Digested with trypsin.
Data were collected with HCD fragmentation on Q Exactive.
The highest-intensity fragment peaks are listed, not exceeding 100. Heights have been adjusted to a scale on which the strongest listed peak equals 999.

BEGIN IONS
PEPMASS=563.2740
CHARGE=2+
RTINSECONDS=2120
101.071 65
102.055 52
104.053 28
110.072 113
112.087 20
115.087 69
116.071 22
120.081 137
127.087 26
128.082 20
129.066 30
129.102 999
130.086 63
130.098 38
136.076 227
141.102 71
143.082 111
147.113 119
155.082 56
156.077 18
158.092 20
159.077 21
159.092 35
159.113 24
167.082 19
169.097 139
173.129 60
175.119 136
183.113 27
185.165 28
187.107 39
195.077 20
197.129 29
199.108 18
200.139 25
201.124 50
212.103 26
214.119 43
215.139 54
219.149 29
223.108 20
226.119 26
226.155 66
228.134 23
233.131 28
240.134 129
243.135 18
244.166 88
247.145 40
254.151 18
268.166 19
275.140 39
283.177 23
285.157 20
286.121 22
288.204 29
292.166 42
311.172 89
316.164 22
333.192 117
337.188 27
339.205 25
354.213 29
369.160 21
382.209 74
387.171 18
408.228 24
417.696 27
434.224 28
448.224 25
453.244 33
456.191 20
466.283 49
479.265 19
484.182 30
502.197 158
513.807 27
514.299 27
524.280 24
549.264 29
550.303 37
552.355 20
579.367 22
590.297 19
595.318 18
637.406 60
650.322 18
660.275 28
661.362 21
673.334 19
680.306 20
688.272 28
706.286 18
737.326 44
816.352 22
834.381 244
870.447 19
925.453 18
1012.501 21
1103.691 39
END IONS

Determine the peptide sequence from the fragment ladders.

The precursor ion (m/z 563.2740, charge 2+) has a neutral mass of 1124.533 Da.

The y series is read from the C-terminus and starts from water plus a proton (19.018):
y1 147.113: +128.095 = K
y2 333.192: +186.079 = W
y3 448.224: +115.032 = D
y4 549.264: +101.040 = T
y5 680.306: +131.042 = M
y6 737.326: +57.020 = G
y7 834.381: +97.055 = P
The gap from the last y ion to the whole peptide (MH+) is 291.16, which corresponds to maybe K + Y; order not shown

That gives [291.16 Da]PGMTDWK; these steps do not settle the rest.

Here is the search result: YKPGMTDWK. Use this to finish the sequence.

The gap of 291.16 is YK, calculated 291.158.
Total: 1124.532 Da calculated, 1124.533 Da from the precursor.

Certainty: 0.99
Peak annotations: 104.053 Imm-M; 129.102 y1-H2O; 130.086 y1-NH3; 136.076 Imm-Y; 147.113 y1; 159.092 Imm-W; 275.140 y4²⁺; 292.166 b2; 316.164 y2-NH3; 333.192 y2; 417.696 y7²⁺; 448.224 y3; 549.264 y4; 680.306 y5; 737.326 y6; 834.381 y7